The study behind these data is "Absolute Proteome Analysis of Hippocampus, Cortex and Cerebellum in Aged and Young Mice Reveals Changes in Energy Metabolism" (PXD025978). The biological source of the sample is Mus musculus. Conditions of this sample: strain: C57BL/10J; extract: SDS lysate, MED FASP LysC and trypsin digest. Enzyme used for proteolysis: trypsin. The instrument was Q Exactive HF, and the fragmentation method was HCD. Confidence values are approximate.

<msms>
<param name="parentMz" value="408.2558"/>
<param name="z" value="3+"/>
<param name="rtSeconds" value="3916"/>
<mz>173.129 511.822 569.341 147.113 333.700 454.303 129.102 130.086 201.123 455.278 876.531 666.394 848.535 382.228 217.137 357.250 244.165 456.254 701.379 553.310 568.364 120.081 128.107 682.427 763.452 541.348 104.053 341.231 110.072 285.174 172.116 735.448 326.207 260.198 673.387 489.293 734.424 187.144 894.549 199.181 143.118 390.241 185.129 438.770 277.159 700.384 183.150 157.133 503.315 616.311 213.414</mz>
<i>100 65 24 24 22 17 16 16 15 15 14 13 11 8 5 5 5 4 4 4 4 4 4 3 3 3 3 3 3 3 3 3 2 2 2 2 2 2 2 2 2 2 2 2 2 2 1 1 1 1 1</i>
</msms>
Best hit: SLLARVEPPLK
Confidence in the match: confident, 99%
Theoretical neutral mass: 1221.7445 Da
Intensity explained: 64%
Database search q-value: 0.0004
Source protein: Heat shock 70 kDa protein 4L (Hspa4l, P48722)
Stretches of unproven order: A4-R5, V6-E7
Peak assignments: 129.102 y1-H2O, 130.086 y1-NH3, 147.113 y1, 157.133 int. LA-CO, 173.129 a2, 185.129 int. LA, 201.123 b2, 260.198 y2, 341.231 int. LAR, 357.250 y3, 454.303 y4, 455.278 y8++, 456.254 int. ARVE, 511.822 y9++, 541.348 b5, 568.364 y10++